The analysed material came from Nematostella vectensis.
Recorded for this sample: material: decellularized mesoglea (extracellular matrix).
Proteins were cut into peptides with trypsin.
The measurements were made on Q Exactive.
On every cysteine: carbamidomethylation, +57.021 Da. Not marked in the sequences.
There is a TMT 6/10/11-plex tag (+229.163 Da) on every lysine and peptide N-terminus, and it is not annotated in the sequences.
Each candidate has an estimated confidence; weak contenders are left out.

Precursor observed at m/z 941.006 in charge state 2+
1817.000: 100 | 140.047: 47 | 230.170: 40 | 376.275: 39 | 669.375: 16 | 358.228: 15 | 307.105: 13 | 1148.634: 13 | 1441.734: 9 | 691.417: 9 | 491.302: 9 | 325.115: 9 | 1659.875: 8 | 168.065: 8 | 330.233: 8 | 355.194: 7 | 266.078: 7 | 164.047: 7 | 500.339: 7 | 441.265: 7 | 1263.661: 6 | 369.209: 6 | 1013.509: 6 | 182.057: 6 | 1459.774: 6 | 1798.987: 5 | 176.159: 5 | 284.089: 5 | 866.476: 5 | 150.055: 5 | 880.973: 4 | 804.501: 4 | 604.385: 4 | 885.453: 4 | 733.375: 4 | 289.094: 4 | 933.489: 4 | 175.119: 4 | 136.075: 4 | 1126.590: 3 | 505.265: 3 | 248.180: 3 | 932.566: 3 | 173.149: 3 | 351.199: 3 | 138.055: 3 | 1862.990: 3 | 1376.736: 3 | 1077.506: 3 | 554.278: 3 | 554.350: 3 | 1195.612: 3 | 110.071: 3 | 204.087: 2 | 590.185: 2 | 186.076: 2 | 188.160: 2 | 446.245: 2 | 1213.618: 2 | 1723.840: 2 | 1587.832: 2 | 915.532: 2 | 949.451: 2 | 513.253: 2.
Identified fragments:
- cleaved tag, 230.170
- a1, 330.233
- b1, 358.228
- y1, 376.275
- b2-CH4SO, 441.265
- y2, 491.302
- b2, 505.265
- b3-CH4SO, 554.350
- y3, 604.385
- b4-CH4SO, 669.375
- y4, 691.417
- b4, 733.375
- y5, 804.501
- b6-CH4SO, 885.453
- y6-NH3, 915.532
- y6, 932.566
- b6, 949.451
- b7-CH4SO, 1013.509
- b7, 1077.506
- b8-CH4SO, 1126.590
- y8, 1148.634
- b9-CH4SO, 1213.618
- y9, 1263.661
- y10, 1376.736
- b11-CH4SO, 1441.734
- y11-CH4SO, 1459.774
Proposed sequence: QM[Oxidation]IDSEQLSIDK, firm, 99%
Calculated monoisotopic mass: 1879.9967 Da; Cleavages seen: 10 of 11; Precursor neutral mass: 1879.997 Da